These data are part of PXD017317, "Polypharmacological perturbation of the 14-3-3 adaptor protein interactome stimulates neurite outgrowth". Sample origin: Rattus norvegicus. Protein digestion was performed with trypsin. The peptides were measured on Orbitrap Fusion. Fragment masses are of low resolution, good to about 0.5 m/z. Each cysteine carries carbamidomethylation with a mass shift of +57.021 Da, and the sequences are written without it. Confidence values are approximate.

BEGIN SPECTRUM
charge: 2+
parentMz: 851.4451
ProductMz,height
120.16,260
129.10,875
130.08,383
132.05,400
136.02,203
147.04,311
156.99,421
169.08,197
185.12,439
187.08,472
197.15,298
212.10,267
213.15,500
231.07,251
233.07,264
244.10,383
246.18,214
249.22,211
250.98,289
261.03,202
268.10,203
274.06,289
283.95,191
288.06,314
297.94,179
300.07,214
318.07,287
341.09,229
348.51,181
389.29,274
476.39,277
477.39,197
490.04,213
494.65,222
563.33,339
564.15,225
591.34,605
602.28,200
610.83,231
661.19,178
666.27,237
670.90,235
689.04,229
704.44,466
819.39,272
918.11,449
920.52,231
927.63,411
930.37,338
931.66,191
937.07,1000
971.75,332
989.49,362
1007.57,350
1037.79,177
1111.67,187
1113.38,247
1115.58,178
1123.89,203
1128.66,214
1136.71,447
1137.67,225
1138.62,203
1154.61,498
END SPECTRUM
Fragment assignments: 132.05 = y1, 231.07 = y2, 288.06 = y3, 1111.67 = y10, 689.04 = y12++, 213.15 = b2, 591.34 = b5, 704.44 = b6, 819.39 = b7, 920.52 = b8, 1007.57 = b9, 1154.61 = b10, 989.49 = b9-H2O, 185.12 = a2, 563.33 = a5, 120.16 = F immonium
Candidate sequences: {"VLIQHLDTSFMEGVL": "almost certain"}
Elemental formula: C77H124N18O23S | Calculated mass: 1700.8807 Da | Cleavages seen: 11 of 14